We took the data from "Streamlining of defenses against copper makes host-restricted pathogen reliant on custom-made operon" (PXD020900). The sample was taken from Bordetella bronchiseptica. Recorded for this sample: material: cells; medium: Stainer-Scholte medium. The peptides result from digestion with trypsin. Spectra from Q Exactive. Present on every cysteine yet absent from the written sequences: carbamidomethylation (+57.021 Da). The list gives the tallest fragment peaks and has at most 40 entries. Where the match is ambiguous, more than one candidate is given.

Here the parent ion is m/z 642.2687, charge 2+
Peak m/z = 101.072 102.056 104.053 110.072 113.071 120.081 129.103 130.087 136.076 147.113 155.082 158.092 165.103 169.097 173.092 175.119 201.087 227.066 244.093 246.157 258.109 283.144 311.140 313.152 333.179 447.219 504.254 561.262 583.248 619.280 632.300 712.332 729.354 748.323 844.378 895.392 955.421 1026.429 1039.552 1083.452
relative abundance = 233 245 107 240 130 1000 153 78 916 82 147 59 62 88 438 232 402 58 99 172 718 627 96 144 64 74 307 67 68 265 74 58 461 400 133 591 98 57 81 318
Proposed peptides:
  AEGMFEDNNTR: confident, 99%
PTMs: none
Molecular formula: C51H78N16O21S
Theoretical neutral mass: 1282.5248 Da
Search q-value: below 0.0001
Protein's organism: Bordetella bronchiseptica
Neutral mass: 1282.523 Da
Residues whose order the peaks leave open: A1-E2, N8-T10
Ion assignments:
m/z 102.056: immonium E
m/z 104.053: immonium M
m/z 120.081: immonium F
m/z 158.092: y1-NH3
m/z 173.092: a2
m/z 175.119: y1
m/z 201.087: b2
m/z 258.109: b3
m/z 504.254: y4
m/z 619.280: y5
m/z 748.323: y6
m/z 895.392: y7
m/z 1026.429: y8
m/z 1083.452: y9
Probable second peptide in the scan: YFQDPANNADK, charge 2, m/z 641.79; its peaks: y1 147.113, b2 311.140, y3 333.179, y4 447.219, y5 561.262, y6 632.300, y7 729.354, y8 844.378